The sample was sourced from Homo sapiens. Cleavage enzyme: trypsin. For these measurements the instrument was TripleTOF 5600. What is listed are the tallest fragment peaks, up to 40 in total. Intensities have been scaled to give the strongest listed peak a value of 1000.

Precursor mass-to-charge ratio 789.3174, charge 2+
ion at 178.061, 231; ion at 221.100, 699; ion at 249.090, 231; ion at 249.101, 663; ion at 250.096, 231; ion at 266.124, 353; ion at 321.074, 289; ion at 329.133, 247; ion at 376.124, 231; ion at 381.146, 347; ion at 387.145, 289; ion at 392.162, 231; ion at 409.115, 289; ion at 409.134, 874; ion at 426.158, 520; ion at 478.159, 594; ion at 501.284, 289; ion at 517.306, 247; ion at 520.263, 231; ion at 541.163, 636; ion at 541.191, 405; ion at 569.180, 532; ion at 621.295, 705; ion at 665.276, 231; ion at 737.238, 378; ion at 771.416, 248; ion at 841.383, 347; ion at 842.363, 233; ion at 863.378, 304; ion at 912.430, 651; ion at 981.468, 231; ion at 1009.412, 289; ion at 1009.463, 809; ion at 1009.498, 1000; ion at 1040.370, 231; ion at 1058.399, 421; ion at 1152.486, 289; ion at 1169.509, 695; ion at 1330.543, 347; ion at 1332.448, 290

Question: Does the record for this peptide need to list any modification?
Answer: Yes: cyclisation to pyroglutamate on the N-terminus, carbamidomethylation on C3, carbamidomethylation on C4 and carbamidomethylation on C10.

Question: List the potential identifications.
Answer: (-17.03)-QHC(+57.02)C(+57.02)PAGYTC(+57.02)NVK
Confidence: confident

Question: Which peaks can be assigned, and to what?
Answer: 221.100 (a2); 249.101 (b2); 409.134 (b3); 520.263 (y4); 621.295 (y5); 665.276 (y11(2+)); 737.238 (b6); 841.383 (y7); 912.430 (y8); 1009.463 (y9); 1040.370 (b9-H2O); 1058.399 (b9); 1152.486 (y10-NH3); 1169.509 (y10); 1332.448 (b11)